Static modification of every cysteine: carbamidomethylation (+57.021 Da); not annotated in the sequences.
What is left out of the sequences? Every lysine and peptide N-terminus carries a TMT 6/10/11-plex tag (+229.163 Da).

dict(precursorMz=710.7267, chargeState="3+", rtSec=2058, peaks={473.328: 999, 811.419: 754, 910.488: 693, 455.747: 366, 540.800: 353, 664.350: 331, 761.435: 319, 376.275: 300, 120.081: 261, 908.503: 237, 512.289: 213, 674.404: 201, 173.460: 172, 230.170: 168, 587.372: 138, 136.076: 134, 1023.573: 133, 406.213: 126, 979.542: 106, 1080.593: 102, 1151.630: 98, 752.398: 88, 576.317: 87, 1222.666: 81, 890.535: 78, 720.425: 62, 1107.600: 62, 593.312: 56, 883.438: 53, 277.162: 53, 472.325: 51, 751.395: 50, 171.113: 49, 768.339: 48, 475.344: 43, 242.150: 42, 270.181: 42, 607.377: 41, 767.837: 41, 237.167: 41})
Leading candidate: EYAAFVLGAAFSSNPK
Probability correct: 0.99
Modified residues: only the fixed ones | Error: +0.9 ppm | Matched intensity: 74% | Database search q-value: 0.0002 | Source protein: Nucleotide exchange factor SIL1 (SIL1, Q9H173) | Species: Homo sapiens | Precursor neutral mass: 2129.158 Da
Ion assignments: 120.081 is imm. F, 136.076 is imm. Y, 171.113 is int(LG), 230.170 is cleaved tag, 237.167 is y2^2, 242.150 is int(LGA), 270.181 is int(VLG), 376.275 is y1, 473.328 is y2, 587.372 is y3, 593.312 is b3, 664.350 is b4, 674.404 is y4, 761.435 is y5, 811.419 is b5, 908.503 is y6, 910.488 is b6, 979.542 is y7, 1023.573 is b7, 1080.593 is b8, 1107.600 is y9, 1151.630 is b9, 1222.666 is b10

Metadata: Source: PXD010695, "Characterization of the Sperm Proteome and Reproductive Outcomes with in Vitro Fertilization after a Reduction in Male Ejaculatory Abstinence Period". Taxonomy: Homo sapiens. Sample details: material: sperm from semen; clinical group: normal. Enzymatic digestion was performed using trypsin. Spectra were recorded on Orbitrap Fusion using HCD fragmentation.